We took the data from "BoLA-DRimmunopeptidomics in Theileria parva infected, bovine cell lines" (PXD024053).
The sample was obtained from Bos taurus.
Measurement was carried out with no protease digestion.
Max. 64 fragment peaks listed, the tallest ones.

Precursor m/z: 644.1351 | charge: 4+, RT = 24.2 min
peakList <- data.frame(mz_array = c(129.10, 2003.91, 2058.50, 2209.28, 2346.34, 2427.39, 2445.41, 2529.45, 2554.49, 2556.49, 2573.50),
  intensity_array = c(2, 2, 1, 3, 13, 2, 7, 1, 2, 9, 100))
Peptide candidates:
1. KVHGSLARAGKVRGQTPKVAKQEK | 0.60
Measured neutral mass: 2572.511 Da
Explained peaks: y1-H2O = 129.10 | y21 = 2209.28 | y22 = 2346.34 | b23 = 2427.39 | y23 = 2445.41 | p = 2573.50